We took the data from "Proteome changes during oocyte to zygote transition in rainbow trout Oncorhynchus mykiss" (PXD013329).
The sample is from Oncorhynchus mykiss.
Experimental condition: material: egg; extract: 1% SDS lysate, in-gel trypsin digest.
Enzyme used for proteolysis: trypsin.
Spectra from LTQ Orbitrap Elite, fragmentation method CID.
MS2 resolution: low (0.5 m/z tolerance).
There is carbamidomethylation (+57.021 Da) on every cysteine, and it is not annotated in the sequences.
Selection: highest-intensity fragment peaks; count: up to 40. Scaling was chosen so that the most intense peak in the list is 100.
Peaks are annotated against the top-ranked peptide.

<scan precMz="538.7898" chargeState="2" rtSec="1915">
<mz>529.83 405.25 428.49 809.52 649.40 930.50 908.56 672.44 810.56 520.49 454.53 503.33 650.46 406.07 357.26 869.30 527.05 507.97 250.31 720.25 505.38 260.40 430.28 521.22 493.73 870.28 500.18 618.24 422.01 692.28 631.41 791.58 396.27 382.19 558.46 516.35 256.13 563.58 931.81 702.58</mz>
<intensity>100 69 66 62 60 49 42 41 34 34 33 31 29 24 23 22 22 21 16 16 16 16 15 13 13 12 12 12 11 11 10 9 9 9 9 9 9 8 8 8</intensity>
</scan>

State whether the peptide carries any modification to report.
No reportable modification.

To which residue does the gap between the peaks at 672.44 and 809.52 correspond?
Observed 137.08, residue mass 137.06, matched to histidine (H).

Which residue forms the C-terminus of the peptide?
Lysine, K.

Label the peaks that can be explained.
y2+ +LK	260.40
y3+ +P	357.26
y4+ +A	428.49
y6+ +ED	672.44
y7+ +H	809.52
y8+ +V	908.56
y9++ +P	503.33
b4+	405.25
b6+ +ED	649.40
b9+ +APL	930.50
b3-H2O+	250.31
b5-H2O+	516.35
b6-H2O+	631.41
prec-H2O++	529.83
b4+ iso1	406.07
b6+ iso1	650.46
y7+ iso1	810.56

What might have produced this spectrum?
1. APVHEDAPLK [almost certain, 99%]

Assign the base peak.
m/z 529.83, ion prec-H2O++, the whole peptide after loss of water.

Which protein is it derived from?
Vitellogenin (vtg1, Q92093), residues 323 to 332; number of other genes with the same peptide: 42.

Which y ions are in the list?
y2, y3, y4, y6, y7, y8 and y9.